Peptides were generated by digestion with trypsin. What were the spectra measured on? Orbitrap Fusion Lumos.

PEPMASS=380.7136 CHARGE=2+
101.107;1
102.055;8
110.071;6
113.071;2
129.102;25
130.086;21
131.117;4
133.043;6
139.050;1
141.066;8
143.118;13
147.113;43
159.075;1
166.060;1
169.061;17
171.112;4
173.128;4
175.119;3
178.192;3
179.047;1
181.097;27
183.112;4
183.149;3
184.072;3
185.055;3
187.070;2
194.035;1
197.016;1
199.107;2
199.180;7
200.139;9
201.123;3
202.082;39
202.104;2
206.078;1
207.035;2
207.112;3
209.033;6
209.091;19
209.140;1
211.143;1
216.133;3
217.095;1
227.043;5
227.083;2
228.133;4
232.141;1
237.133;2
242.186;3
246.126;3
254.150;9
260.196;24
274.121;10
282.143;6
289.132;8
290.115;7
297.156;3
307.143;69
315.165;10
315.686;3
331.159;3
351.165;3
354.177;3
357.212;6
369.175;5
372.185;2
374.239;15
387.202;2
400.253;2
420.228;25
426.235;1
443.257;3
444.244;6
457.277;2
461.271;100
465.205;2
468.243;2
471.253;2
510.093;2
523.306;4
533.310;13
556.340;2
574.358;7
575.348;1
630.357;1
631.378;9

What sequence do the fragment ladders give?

Precursor (2+) at m/z 380.7136: neutral mass 759.413 Da.

y ladder from the C-terminus, baseline water + proton = 19.018:
y1 147.113: +128.095 = K
y2 260.196: +113.083 = L/I
y3 374.239: +114.043 = N
y4 461.271: +87.032 = S
y5 574.358: +113.087 = L/I
y6 631.378: +57.020 = G
Between the last y ion and the whole peptide (MH+): 129.04 = E

Record: peptide EGLSNIK, matched; mass 759.413 Da, calculated. Telling L from I takes more than these masses.

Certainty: very high, 99%
Fragment matches:
ion	m/z
y4+	461.271
y1+	147.113
y1-H2O+	129.102
y2+	260.196
y1-NH3+	130.086
b2-H2O+	169.061
y3+	374.239
internal-LSN	315.165
y6+	631.378
a1+	102.055
y5+	574.358
b3-H2O+	282.143
y3-NH3+	357.212
y4-NH3+	444.244
b4-H2O+	369.175
internal-LSN-H2O	297.156
y4-H2O+	443.257
y2-H2O+	242.186
b2+	187.070
internal-GLSN	372.185
y5-H2O+	556.340
immonium K	101.107
a2+	159.075